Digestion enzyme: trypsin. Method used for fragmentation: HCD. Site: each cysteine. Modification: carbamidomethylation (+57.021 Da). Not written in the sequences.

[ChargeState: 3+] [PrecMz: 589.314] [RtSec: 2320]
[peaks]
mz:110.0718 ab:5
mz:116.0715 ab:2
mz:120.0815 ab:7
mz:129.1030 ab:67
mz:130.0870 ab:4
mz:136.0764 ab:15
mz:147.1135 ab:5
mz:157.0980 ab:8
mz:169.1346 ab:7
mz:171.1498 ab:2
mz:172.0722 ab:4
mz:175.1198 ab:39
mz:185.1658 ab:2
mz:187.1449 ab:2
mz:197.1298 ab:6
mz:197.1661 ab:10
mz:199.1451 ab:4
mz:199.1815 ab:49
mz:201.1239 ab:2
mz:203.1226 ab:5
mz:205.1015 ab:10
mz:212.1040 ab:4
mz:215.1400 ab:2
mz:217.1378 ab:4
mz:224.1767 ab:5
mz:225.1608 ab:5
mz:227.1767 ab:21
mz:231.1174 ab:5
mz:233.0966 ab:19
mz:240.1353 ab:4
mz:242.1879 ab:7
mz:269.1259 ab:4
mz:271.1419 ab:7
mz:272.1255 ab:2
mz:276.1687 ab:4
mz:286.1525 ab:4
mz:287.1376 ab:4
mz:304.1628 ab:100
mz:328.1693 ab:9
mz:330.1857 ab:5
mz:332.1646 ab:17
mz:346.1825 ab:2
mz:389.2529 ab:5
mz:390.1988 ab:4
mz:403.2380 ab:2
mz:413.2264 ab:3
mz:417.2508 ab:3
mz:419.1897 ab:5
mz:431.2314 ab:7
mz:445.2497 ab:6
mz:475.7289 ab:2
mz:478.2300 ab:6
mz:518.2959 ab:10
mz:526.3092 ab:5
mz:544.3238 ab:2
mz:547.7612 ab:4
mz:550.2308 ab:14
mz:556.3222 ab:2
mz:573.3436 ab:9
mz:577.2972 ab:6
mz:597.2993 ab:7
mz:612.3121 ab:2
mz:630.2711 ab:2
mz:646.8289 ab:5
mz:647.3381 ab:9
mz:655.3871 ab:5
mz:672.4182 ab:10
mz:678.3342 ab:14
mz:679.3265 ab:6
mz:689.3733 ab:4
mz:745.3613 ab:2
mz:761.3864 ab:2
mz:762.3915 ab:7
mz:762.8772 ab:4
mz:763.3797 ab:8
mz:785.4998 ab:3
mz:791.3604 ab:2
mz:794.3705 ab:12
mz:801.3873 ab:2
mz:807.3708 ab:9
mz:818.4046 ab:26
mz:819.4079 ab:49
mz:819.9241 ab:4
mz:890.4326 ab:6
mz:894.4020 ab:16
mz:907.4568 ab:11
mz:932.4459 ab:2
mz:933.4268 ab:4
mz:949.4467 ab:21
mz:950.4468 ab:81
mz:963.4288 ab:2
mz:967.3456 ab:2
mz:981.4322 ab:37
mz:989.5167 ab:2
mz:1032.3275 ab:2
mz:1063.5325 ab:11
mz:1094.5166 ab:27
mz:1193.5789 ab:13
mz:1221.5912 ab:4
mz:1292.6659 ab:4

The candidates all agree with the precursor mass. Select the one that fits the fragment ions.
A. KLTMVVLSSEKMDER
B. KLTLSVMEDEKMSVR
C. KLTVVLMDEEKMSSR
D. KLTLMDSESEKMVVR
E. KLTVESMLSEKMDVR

A. Matched fragment ions of the b and y series: 20 for A, 4 for B, 6 for C, 4 for D and 5 for E.

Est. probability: 0.99
Peaks accounted for: {"175.12": "y1", "224.18": "b2-18", "225.16": "b2-17", "242.19": "b2", "286.15": "y2-18", "287.14": "y2-17", "304.16": "y2", "328.17": "internal LTM-18", "330.19": "internal MVV", "332.16": "internal TMV", "346.18": "internal LTM", "419.19": "y3", "431.23": "internal TMVV", "445.25": "internal LTMV", "547.76": "y9^2", "550.23": "y4", "556.32": "b5-17", "573.34": "b5", "597.30": "y10^2", "646.83": "y11^2", "655.39": "b6-17", "672.42": "b6", "678.33": "y5", "762.88": "y13^2", "785.50": "b7", "807.37": "y6", "819.41": "y14^2", "894.40": "y7", "963.43": "y8-18", "981.43": "y8", "1094.52": "y9", "1193.58": "y10", "1292.67": "y11"}
Further peaks fit a co-eluting peptide: ILMGNEELTR (2+), giving b2 227.18, y2 276.17, y3 389.25, y4 518.30, y5 647.34, y6 761.39, y7 818.40, y8 949.45